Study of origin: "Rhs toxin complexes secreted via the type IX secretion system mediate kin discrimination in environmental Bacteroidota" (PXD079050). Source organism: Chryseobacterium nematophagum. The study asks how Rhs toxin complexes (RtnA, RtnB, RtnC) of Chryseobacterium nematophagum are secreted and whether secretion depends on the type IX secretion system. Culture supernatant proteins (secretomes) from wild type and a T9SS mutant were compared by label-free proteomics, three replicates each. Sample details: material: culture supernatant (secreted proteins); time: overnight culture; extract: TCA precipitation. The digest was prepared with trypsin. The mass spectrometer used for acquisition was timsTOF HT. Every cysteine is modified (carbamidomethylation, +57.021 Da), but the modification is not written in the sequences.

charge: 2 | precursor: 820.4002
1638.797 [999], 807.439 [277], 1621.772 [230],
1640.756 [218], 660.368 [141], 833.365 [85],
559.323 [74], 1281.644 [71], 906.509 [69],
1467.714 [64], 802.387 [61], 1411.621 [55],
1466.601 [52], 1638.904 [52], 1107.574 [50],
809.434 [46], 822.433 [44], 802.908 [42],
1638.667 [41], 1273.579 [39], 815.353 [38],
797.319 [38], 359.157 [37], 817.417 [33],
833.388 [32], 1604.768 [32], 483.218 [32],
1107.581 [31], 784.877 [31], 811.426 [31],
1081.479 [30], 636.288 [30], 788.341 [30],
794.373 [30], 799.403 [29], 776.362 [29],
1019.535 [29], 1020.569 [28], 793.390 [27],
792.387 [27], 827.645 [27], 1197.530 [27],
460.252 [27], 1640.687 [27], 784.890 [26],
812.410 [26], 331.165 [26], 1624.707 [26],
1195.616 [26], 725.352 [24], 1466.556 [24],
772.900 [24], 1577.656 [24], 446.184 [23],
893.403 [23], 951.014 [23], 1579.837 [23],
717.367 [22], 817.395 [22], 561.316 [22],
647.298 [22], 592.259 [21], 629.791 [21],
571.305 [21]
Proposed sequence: ATGESSSNVFTGDIVR
Match probability: 0.99
Modified residues: none
Calculated monoisotopic mass: 1638.7849 Da
Precursor error: +0.6 ppm
Protein match: Uncharacterized protein (D1632_15090, A0A3M7L818)
Neutral mass: 1638.786 Da
What each peak is:
mz,ion
359.157,b(4)
446.184,b(5)
559.323,y(5)
660.368,y(6)
725.352,y(14)-H2O++
776.362,y(15)-NH3++
784.877,y(15)++
807.439,y(7)
815.353,b(9)-H2O
833.365,b(9)
906.509,y(8)
1081.479,b(11)
1107.581,y(10)
1281.644,y(12)
1467.714,y(14)